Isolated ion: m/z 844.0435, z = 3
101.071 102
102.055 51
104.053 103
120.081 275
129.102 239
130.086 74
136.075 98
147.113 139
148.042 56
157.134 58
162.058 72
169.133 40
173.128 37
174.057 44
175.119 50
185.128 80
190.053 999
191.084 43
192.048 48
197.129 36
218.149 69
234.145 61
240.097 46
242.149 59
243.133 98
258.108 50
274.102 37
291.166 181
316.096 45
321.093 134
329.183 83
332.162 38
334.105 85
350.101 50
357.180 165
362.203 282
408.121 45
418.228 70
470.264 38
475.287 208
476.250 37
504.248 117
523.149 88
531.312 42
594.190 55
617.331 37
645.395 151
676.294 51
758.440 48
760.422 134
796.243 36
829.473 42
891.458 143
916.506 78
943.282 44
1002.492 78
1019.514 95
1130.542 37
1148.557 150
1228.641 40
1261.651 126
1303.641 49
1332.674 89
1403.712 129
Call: (+42.01)-MM(+15.99)SDASDM(+15.99)LAAALEQMDGIIAGSK
Assignment confidence: 65%
Lower-ranked matches: (+42.01)-M(+15.99)MSDASDM(+15.99)LAAALEQMDGIIAGSK [35%]
Organism: Mus musculus
Peak identities for the leading candidate:
101.071: immonium Q
102.055: immonium E
104.053: immonium M
129.102: y1-H2O
130.086: y1-NH3
147.113: y1
157.134: int LA-CO
174.057: b1
185.128: int LA
234.145: y2
240.097: int EQ-H2O
242.149: int IAG
243.133: int LE
258.108: int EQ
274.102: int SDA
291.166: y3
321.093: b2
329.183: int IAGS
332.162: int M(+15.99)LA
350.101: int M(+15.99)SD
362.203: y4
408.121: b3
475.287: y5
523.149: b4
594.190: b5
645.395: y7
760.422: y8
796.243: b7
891.458: y9
943.282: b8
1002.492: y10-NH3
1019.514: y10
1130.542: y11-H2O
1148.557: y11
1261.651: y12
1332.674: y13
1403.712: y14

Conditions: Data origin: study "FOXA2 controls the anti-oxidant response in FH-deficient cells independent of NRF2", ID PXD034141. The sample derives from Mus musculus. Sample details: strain: Fh1-/- clone 1 cell line; material: cells; genotype: Fh1 knockout; time: 48 hours culture; extract: RIME immunoprecipitation, on-bead tryptic digest. The enzyme used for digestion was trypsin. Instrument: Q Exactive HF, HCD.